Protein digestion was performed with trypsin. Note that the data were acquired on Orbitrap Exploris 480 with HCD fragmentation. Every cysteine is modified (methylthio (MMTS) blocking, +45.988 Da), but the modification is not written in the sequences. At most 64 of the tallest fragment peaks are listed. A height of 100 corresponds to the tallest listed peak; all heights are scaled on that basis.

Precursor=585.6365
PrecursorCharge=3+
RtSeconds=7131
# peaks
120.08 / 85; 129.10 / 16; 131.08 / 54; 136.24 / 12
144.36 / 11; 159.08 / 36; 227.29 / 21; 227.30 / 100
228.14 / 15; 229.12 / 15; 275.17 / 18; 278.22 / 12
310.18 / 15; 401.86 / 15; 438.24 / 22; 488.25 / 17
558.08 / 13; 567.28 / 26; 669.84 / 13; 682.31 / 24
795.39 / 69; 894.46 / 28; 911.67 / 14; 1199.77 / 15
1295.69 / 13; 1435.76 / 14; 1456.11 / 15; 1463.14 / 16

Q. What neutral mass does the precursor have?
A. 1753.888 Da, from (m/z − 1.00728) × 3.

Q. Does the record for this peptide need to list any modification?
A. The answer is no.

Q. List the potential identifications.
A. SAFSLLNQVLDEYQK (almost certain)

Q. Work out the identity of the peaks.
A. 120.08 = F immonium | 129.10 = y1-H2O | 131.08 = a2 | 159.08 = b2 | 228.14 = int. LN | 229.12 = int. LD | 275.17 = y2 | 438.24 = y3 | 488.25 = b5-H2O | 567.28 = y4 | 682.31 = y5 | 795.39 = y6 | 894.46 = y7